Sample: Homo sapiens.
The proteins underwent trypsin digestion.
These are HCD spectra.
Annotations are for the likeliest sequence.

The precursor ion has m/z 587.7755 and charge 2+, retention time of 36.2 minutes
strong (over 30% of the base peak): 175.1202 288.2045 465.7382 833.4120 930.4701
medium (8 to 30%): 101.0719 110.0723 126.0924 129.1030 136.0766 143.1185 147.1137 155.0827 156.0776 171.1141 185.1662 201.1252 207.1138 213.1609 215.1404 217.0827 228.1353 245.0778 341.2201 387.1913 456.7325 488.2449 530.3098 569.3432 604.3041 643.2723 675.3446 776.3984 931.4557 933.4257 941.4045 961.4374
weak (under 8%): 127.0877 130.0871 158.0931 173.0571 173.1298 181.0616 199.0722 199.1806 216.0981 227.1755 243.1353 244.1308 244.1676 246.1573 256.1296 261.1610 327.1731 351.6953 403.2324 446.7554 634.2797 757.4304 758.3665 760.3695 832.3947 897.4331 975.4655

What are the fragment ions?
m/z 127.0877: int(PG-28)
m/z 155.0827: int(PG)
m/z 158.0931: y1-17
m/z 175.1202: y1
m/z 217.0827: a2
m/z 245.0778: b2
m/z 256.1296: int(PGT)
m/z 288.2045: y2
m/z 403.2324: y3
m/z 456.7325: y9-18(2+)
m/z 465.7382: y9(2+)
m/z 604.3041: y5
m/z 675.3446: y6
m/z 776.3984: y7
m/z 833.4120: y8
m/z 930.4701: y9

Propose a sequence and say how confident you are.
DEPGTANSDLR
Confidence: 0.99

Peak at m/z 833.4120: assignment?
The signal at m/z 833.4120 corresponds to y8, namely the last 8 residues (GTANSDLR), charge 1+.

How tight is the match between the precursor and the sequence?
theoretical_mz=587.7704; error=+8.7 ppm.

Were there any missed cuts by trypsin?
Count: 0.

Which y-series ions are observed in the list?
y1, y2, y3, y5, y6, y7, y8 and y9.